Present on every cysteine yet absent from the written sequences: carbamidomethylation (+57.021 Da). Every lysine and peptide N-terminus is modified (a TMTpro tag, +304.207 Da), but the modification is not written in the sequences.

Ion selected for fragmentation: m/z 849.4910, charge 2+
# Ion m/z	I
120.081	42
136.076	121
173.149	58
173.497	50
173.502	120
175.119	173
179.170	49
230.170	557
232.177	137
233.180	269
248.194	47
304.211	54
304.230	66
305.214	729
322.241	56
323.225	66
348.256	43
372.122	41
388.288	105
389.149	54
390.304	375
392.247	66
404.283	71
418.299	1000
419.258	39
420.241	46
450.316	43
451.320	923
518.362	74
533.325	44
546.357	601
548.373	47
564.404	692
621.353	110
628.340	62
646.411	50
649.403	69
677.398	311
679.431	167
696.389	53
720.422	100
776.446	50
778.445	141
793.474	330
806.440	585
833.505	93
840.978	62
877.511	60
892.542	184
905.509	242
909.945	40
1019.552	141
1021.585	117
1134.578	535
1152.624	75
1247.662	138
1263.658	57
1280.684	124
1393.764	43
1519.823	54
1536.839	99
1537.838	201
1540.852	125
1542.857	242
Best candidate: LQMEVNDIK (99%)
Modifications: only the fixed ones | Calculated mass: 1696.9679 Da | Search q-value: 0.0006
Annotation: 451.320 (y1); 564.404 (y2); 679.431 (y3); 793.474 (y4); 892.542 (y5); 1021.585 (y6); 1152.624 (y7); 1280.684 (y8); 418.299 (b1); 546.357 (b2); 677.398 (b3); 806.440 (b4); 905.509 (b5); 1019.552 (b6); 1134.578 (b7); 1247.662 (b8); 776.446 (y4-NH3); 1263.658 (y8-NH3); 390.304 (a1); 518.362 (a2); 649.403 (a3); 778.445 (a4); 877.511 (a5); 840.978 (precursor-NH3 2+); 389.149 (int(QME)); 305.214 (cleaved tag)

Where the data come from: Source organism: Rattus norvegicus. Proteins were subjected to digestion with trypsin. Peptides were fragmented with HCD and the spectra were recorded on Orbitrap Fusion.